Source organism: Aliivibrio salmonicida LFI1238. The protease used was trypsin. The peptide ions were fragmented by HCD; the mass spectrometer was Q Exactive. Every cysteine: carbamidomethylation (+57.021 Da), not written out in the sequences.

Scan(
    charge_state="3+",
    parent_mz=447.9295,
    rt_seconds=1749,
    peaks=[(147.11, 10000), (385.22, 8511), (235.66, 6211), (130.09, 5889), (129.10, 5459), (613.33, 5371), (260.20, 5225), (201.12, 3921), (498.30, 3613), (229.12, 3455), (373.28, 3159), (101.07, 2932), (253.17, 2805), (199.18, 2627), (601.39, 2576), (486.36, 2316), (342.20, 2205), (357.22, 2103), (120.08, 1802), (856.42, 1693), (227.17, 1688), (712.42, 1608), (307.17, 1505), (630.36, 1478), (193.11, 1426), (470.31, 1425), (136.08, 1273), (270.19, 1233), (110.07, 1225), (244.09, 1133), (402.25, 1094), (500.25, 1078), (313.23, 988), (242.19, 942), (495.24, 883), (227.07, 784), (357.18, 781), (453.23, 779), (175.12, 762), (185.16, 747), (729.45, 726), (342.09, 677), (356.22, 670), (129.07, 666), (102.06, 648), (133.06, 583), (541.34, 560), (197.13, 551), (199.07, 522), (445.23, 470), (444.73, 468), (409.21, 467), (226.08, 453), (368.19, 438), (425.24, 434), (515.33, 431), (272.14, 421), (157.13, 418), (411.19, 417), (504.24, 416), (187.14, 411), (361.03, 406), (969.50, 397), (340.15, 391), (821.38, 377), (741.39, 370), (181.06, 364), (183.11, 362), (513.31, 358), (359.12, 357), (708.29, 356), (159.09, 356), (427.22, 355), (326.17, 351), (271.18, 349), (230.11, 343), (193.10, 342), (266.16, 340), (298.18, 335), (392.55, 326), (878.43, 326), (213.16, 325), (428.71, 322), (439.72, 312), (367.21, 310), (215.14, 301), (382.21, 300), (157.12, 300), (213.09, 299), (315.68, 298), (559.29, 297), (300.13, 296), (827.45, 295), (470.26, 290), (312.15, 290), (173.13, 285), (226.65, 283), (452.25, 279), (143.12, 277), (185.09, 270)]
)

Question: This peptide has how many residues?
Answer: Residue count: 11.

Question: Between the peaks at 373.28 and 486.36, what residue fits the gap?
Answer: The match is leucine or isoleucine (L/I): gap 113.08, residue mass 113.08.

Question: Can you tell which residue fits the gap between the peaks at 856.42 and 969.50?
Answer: That is a gap of 113.08, so it matches leucine or isoleucine (L/I) (residue mass 113.08).

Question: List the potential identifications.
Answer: LRDIDQDLLIK
Estimated confidence: 99%

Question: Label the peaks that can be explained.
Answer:
147.11 → y1
385.22 → b3
130.09 → y1-NH3
129.10 → y1-H2O
613.33 → b5
260.20 → y2
201.12 → internal DI-CO
498.30 → b4
229.12 → internal DI
373.28 → y3
101.07 → imm. Q
253.17 → b2-NH3
199.18 → internal LL-CO
601.39 → y5
486.36 → y4
342.20 → internal DLL
357.22 → a3
856.42 → b7
227.17 → internal LL
712.42 → y6-NH3
307.17 → b5^2
193.11 → b3^2
470.31 → a4
270.19 → b2
244.09 → internal DQ
500.25 → internal RDID
242.19 → y2-H2O
357.18 → internal IDQ
729.45 → y6
356.22 → y6-H2O^2
368.19 → b3-NH3
272.14 → internal RD
187.14 → y3^2
969.50 → b8
741.39 → b6
359.12 → internal DQD
428.71 → b7^2
367.21 → b3-H2O
827.45 → y7-NH3
470.26 → internal QDLL

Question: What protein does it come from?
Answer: PilZ domain-containing protein (VSAL_II0695, B6ERW5), residues 159 to 169.

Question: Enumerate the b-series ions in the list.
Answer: b2, b3, b4, b5, b6, b7 and b8.

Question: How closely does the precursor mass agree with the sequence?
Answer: Computed m/z 447.9294, giving +0.2 ppm error.

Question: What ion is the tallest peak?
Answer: The peak at m/z 147.11 is the ion y1, which here means the last residue (K), charge 1+.